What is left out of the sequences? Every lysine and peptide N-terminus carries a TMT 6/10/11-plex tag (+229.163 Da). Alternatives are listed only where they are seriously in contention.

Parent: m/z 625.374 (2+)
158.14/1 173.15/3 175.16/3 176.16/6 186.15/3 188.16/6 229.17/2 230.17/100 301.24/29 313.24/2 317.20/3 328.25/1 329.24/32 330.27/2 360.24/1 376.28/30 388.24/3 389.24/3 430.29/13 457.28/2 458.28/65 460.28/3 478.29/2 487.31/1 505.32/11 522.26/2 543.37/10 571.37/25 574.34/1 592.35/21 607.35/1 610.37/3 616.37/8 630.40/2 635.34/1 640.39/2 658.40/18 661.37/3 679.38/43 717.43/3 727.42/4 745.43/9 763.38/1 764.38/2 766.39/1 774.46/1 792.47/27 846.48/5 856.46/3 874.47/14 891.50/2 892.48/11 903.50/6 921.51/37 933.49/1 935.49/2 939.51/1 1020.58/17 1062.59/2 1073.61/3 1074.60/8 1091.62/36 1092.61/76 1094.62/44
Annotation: tag ion = 230.17, b2 = 458.28, y4 = 679.38, y6 = 921.51, b1 = 329.24, y1 = 376.28, a1 = 301.24, y5 = 792.47, b3 = 571.37, y3 = 592.35, b4 = 658.40, b6 = 874.47, a2 = 430.29, y2 = 505.32, a3 = 543.37, b5 = 745.43, p-H2O^2 = 616.37, y6-H2O = 903.50, a6 = 846.48, b5-H2O = 727.42, b6-H2O = 856.46, a5 = 717.43, y4-H2O = 661.37, b4-H2O = 640.39, a4 = 630.40, y5-H2O = 774.46, y2-H2O = 487.31, y3-H2O = 574.34
Interpretation: VEISSEK
Assignment confidence: high
Monoisotopic mass: 1248.7331 Da
Share of listed intensity explained: 67%
Bonds covered: 6 of 6
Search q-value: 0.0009
Order taken from the database: none

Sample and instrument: Sampled organism(s): Drosophila melanogaster. Sample conditions: run type: fraction series; strain: w1118; material: thorax (skeletal muscle), male; mixed conditions: age 1 week and 8 weeks; fraction: 13. The proteins underwent trypsin digestion. Precursors were fragmented using HCD; instrument: Orbitrap Fusion.